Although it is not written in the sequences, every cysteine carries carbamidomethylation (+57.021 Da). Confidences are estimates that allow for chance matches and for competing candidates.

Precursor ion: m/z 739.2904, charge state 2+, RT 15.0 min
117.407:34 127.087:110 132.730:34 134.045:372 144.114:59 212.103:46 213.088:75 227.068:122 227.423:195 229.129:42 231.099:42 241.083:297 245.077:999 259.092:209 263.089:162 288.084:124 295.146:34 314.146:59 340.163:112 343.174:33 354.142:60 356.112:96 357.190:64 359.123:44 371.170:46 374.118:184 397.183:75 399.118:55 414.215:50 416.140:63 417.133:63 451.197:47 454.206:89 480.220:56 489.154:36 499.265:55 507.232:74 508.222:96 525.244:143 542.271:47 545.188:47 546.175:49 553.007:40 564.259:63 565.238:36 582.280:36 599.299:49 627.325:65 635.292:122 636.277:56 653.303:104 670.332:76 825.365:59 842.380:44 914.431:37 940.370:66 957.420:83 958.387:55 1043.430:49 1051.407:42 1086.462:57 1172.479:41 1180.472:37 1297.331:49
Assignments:
m/z 134.05: y1 +D
m/z 263.09: y2 +E
m/z 229.13: b2 +[+43.0058]-KG
m/z 357.19: b3 +Q
m/z 414.22: b4 +G
m/z 542.27: b6 +GA
m/z 599.30: b7 +G
m/z 670.33: b8 +A
m/z 842.38: b10 +GD
m/z 957.42: b11 +D
m/z 1086.46: b12 +E
m/z 245.08: y2-H2O
m/z 374.12: y3-H2O
m/z 212.10: b2-NH3
m/z 340.16: b3-NH3
m/z 397.18: b4-NH3
m/z 454.21: b5-NH3
m/z 525.24: b6-NH3
m/z 653.30: b8-NH3
m/z 825.37: b10-NH3
m/z 940.37: b11-NH3
m/z 144.11: a1
m/z 231.10: int(EE-CO)
m/z 241.08: int(EE-H2O)
m/z 259.09: int(EE)
m/z 288.08: int(GDD)
m/z 314.15: int(QGGA)
m/z 359.12: int(AGDD)
Rank 1: [+43.0058]-KGQGGAGAGDDEEED
Estimated confidence: weak
Runners-up: K[+43.0058]GQGGAGAGDDEEED - weak
Protein: Small ribosomal subunit protein uS4 (RPS9, P46781)
Species: Homo sapiens
Precursor neutral mass: 1476.566 Da

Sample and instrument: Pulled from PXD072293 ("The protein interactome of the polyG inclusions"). Sample origin: Homo sapiens. The study identifies proteins associated with polyG intranuclear inclusions, relevant to neuronal intranuclear inclusion disease. HEK293T cells expressing nuclear-localized polyG–EGFP were lysed and the inclusions were purified by differential centrifugation and high-salt and sarcosyl washes, then analysed by proteomics. Recorded for this sample: strain: HEK293T; material: cells; genotype: nuclear polyG-EGFP overexpression; treatment: transfection with polyG-EGFP plasmid; time: 48 hours post transfection; extract: purified sarcosyl-insoluble inclusion fraction. Protease used: trypsin. Note that the data were acquired on timsTOF Pro with HCD fragmentation.